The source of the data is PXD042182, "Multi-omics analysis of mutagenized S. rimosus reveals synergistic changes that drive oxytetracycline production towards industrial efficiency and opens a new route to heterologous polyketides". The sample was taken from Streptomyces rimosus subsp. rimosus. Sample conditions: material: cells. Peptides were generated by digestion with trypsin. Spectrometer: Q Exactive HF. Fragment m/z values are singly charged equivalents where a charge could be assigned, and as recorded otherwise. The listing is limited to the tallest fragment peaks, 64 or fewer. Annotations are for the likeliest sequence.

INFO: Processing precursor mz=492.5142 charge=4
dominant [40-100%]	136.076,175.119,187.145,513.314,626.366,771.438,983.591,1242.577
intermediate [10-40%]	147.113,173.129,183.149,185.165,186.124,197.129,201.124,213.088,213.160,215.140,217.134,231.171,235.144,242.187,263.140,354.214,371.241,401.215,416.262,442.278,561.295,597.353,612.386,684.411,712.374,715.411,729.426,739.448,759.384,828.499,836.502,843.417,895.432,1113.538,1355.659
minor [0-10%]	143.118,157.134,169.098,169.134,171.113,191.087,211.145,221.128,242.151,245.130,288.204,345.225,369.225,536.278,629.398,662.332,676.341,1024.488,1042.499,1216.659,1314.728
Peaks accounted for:
175.119: y1 +R
371.241: y3 +PV
186.124: y3²⁺
442.278: y4 +A
513.314: y5 +A
612.386: y6 +V
895.432: b8
1042.499: b9 +F
1113.538: b10 +A
1242.577: b11 +E
1355.659: b12 +L
354.214: y3-NH3
836.502: y8-H2O
1024.488: b9-H2O
242.151: internal VAA
Rank 1: KDEVQHGTFAELVAAPVR
Match probability: 0.99
Runners-up: none in contention
PTMs: none | Elemental formula: C87H139N25O27 | Monoisotopic mass: 1966.0272 Da | Mass error: +0.2 ppm | Intensity explained: 32% | Bond coverage: 9 of 17 | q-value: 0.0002 | Precursor neutral mass: 1966.028 Da | Order not fixed by the main ion series: K1-T8, P16-V17